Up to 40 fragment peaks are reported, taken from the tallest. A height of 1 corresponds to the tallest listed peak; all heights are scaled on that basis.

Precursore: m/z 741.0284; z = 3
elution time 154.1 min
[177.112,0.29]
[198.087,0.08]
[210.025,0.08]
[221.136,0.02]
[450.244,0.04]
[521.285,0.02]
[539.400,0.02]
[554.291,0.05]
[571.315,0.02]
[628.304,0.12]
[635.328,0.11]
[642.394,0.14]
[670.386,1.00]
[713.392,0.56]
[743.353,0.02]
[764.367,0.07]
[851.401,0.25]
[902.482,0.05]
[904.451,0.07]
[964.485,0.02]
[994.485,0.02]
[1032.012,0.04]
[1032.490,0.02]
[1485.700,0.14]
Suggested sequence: ASGAQAIHPGYGFLSENAGFAR (prob. 90%)
Modifications: none | Monoisotopic mass: 2220.0712 Da | Error: -3.5 ppm | Matched intensity: 25% | Cleavages seen: 8 of 21 | From protein: Biotin carboxylase (mccA, Q88FM2) | Organism: Pseudomonas putida | Measured neutral mass: 2220.063 Da
Peak labels:
- b3-H2O, 198.09
- y4, 450.24
- y5, 521.29
- y6, 635.33
- y14++, 743.35
- y7, 764.37
- y8, 851.40
- y9, 964.49
- y19-H2O++, 994.49
- y20++, 1032.01
- y14, 1485.70

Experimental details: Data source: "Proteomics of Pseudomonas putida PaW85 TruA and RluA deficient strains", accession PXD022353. Sample species: Pseudomonas putida KT2440. Digest: trypsin. Which instrument? LTQ Orbitrap XL.